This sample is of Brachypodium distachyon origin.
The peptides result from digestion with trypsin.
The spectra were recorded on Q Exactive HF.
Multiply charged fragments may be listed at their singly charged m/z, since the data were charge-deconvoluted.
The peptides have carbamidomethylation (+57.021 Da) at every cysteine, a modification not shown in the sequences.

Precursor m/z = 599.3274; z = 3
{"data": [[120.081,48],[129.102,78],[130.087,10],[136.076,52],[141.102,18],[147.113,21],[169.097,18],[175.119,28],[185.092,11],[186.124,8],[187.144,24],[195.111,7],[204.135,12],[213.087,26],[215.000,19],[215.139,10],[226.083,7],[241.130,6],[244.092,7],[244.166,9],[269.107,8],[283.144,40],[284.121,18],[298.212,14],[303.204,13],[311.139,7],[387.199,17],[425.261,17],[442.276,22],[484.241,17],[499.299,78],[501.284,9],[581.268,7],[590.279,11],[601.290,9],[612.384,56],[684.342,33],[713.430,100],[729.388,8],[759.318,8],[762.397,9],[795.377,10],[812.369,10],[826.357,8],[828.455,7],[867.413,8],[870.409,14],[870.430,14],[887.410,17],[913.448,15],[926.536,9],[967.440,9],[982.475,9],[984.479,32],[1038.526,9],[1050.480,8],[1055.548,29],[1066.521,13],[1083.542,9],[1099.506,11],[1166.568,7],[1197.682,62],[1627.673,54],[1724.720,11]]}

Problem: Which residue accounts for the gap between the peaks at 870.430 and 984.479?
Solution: Delta = 114.049; match: asparagine (N) (residue mass 114.043).

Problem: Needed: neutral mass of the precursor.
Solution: 1794.960 Da. Working: subtract the proton mass 1.00728 from the m/z, then multiply by 3.

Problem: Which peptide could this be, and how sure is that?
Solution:
1. TREPKEENVTLGPAVR (very high)

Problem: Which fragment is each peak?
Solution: {"175.119": "y1", "241.130": "b2-NH3", "387.199": "b3", "442.276": "y4", "484.241": "int. EPKE", "499.299": "y5", "612.384": "y6", "713.430": "y7", "870.430": "b7", "926.536": "y9", "967.440": "b8-NH3", "984.479": "b8", "1055.548": "a9", "1066.521": "b9-NH3", "1083.542": "b9", "1166.568": "b10-H2O"}

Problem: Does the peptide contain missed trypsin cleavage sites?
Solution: The missed-cleavage count is 2, with no cut after R2 and K5.

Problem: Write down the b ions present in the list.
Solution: b3, b7, b8 and b9.